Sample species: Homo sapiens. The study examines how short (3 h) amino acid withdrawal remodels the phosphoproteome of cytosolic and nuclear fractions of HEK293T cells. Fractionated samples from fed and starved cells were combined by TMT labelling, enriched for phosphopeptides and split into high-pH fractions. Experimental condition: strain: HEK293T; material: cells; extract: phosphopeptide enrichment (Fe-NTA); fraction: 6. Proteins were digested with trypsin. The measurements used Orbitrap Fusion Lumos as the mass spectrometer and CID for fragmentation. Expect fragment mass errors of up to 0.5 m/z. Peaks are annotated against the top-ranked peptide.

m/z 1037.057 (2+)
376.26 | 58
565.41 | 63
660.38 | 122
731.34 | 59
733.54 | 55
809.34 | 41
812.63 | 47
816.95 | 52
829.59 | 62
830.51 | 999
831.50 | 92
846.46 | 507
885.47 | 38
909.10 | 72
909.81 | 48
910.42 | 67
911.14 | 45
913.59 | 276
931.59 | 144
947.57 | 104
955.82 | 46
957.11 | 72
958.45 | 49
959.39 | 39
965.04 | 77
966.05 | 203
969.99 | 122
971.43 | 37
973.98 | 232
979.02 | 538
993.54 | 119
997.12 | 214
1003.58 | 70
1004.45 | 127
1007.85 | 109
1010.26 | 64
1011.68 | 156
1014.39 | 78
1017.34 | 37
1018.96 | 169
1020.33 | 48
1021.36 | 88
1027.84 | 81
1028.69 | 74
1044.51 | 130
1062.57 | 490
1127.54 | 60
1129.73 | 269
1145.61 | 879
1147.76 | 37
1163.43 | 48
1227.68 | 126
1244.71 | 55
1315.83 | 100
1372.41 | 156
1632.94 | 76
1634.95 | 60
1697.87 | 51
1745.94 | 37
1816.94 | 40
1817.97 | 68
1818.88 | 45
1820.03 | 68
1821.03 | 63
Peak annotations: 830.51 [y3] | 1145.61 [b9-H3PO4] | 846.46 [b6] | 1062.57 [b8] | 913.59 [y4-H3PO4] | 1129.73 [y6-H3PO4] | 1011.68 [y4] | 1044.51 [b8-H2O] | 1227.68 [y6] | 660.38 [b4] | 993.54 [y4-H2O] | 947.57 [b7] | 1315.83 [y8-H3PO4] | 831.50 [y3 M+1] | 1027.84 [prec-H2O 2+] | 1632.94 [y11-H3PO4] | 565.41 [y6-H3PO4 2+] | 731.34 [b5] | 376.26 [y1] | 733.54 [y2] | 1244.71 [y7-H3PO4] | 816.95 [y11-H3PO4 2+] | 1697.87 [b11] | 812.63 [y3-H2O]
Best match: (tmt)-LSTEADTDT(ph)PK(tmt)K(tmt), 0.99
Modified residues: a TMT 6/10/11-plex tag on the N-terminus, phosphorylation on T9, a TMT 6/10/11-plex tag on K11 and a TMT 6/10/11-plex tag on K12
Molecular formula: C78[13C]12H153N17[15N]3O32P
Theoretical neutral mass: 2072.1011 Da
Share of listed intensity explained: 57%
Bonds covered: 8 of 11
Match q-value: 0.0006
Protein: Histone-lysine N-methyltransferase SETD2 (SETD2, Q9BYW2)
Protein's organism: Homo sapiens